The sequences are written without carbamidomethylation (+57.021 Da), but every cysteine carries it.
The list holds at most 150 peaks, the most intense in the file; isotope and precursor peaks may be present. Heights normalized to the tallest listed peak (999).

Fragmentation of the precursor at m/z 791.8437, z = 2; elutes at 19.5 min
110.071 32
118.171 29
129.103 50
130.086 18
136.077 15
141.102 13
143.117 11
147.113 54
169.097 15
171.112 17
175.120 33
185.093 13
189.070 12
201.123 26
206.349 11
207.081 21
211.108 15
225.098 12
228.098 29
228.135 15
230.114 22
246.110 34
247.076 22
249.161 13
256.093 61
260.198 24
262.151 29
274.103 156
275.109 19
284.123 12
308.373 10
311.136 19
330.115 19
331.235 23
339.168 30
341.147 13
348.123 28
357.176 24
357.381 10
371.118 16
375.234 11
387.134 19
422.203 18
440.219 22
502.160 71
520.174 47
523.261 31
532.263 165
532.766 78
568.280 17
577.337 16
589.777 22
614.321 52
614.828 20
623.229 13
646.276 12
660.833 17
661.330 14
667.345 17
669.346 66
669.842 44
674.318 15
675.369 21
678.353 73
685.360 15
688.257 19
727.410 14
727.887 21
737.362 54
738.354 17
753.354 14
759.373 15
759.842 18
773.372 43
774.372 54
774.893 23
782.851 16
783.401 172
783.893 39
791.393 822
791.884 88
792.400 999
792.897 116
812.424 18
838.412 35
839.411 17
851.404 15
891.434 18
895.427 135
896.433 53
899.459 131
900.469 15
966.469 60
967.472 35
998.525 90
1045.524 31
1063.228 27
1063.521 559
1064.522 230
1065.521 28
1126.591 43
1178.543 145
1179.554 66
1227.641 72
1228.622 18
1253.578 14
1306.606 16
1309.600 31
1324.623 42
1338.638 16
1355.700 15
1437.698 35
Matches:
* DGTMDPAGTCTTLSR - 0.99
Mods: only the fixed ones; Chemical formula: C61H103N19O26S2; Theoretical neutral mass: 1581.6763 Da; Precursor mass error: -2.2 ppm; Intensity explained: 38%; Bonds covered: 11 of 14; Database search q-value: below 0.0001; Order taken from the database: D1-T3
Labelled peaks: 141.102 [PA-CO internal], 169.097 [PA internal], 175.120 [y1], 201.123 [LS internal], 230.114 [AGT internal], 246.110 [a3], 247.076 [MD internal], 256.093 [b3-H2O], 262.151 [y2], 274.103 [b3], 275.109 [b3 isotope], 284.123 [DPA internal], 330.115 [TMD-H2O internal], 341.147 [DPAG internal], 348.123 [TMD internal], 375.234 [y3], 387.134 [b4-H2O], 502.160 [b5-H2O], 520.174 [b5], 523.261 [y10-H2O²⁺], 532.263 [y10²⁺], 532.766 [y10²⁺ isotope], 577.337 [y5], 589.777 [y11²⁺], 688.257 [b7], 737.362 [y6], 782.851 [parent-H2O²⁺], 838.412 [y7], 839.411 [y7 isotope], 895.427 [y8], 896.433 [y8 isotope], 966.469 [y9], 967.472 [y9 isotope], 1045.524 [y10-H2O], 1063.521 [y10], 1064.522 [y10 isotope], 1065.521 [y10 2nd isotope], 1178.543 [y11], 1179.554 [y11 isotope], 1309.600 [y12]

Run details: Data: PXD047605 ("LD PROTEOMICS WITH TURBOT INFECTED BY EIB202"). In terms of species, the sample is from Scophthalmus maximus. Peptides were generated by digestion with trypsin. Setup: Q Exactive HF, HCD.